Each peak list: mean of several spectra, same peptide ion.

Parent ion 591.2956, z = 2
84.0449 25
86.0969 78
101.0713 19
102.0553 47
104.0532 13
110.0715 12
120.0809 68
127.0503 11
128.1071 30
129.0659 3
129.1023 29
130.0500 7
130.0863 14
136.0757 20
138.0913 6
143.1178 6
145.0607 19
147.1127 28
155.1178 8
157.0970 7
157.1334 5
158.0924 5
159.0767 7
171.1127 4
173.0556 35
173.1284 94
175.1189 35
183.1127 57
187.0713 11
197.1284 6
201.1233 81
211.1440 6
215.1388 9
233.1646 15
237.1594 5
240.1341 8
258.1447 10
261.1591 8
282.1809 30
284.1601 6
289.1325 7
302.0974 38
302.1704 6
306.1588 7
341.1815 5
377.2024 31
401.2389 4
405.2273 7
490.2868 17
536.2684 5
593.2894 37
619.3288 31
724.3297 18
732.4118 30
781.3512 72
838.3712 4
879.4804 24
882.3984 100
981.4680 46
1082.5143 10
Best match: VTVTGMGMVMR - 99%
Molecular formula: C48H88N14O14S3 | Monoisotopic mass: 1180.5767 Da | Share of listed intensity explained: 48% | Source protein: UDP-3-O-(3-hydroxymyristoyl)glucosamine N-acyltransferase (lpxD, P21645) | Position in protein: 283-293 | Organism: Escherichia coli | Order not fixed by the main ion series: none
Fragment annotation: 175.1189 -> y1; 306.1588 -> y2; 405.2273 -> y3; 536.2684 -> y4; 593.2894 -> y5; 724.3297 -> y6; 781.3512 -> y7; 882.3984 -> y8; 981.4680 -> y9; 1082.5143 -> y10; 201.1233 -> b2; 401.2389 -> b4; 158.0924 -> y1-17; 289.1325 -> y2-17; 183.1127 -> b2-18; 282.1809 -> b3-18; 173.1284 -> a2; 159.0767 -> internal TG; 240.1341 -> internal VTG-18; 258.1447 -> internal VTG; 284.1601 -> internal TVT-18; 302.1704 -> internal TVT; 104.0532 -> imm M

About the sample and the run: The specimen is from Escherichia coli. Fragmentation mode: HCD.